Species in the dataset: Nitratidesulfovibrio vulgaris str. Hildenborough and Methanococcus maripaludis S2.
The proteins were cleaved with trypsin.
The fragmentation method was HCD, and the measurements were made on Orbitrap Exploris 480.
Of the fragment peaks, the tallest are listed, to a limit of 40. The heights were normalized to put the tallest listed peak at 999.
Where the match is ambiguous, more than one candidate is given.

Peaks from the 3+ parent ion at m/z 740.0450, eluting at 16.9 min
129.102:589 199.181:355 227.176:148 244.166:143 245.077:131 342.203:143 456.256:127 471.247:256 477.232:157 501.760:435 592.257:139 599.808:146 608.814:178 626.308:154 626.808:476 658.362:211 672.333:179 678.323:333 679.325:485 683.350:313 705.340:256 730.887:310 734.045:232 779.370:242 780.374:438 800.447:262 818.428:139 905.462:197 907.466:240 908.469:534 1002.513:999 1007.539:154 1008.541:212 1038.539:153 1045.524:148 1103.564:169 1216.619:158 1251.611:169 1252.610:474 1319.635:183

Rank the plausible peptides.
{"KNNVSEKVSETPSILDNSEK": 0.99}

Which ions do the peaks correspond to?
129.102 y(1)-H2O; 456.256 b(4); 477.232 y(4); 501.760 y(9)²⁺; 592.257 y(5); 599.808 b(11)-H2O²⁺; 608.814 b(11)²⁺; 672.333 b(6); 705.340 y(6); 734.045 parent-H2O³⁺; 818.428 y(7); 905.462 y(8); 1002.513 y(9); 1045.524 y(19)²⁺; 1103.564 y(10); 1216.619 b(11); 1319.635 y(12)
Likely interfering peptide: IIDEVKTPQDRY, 2+, precursor 738.89. Ions: 227.176 b(2); 342.203 b(3); 471.247 b(4); 678.323 y(5); 779.370 y(6); 907.466 y(7)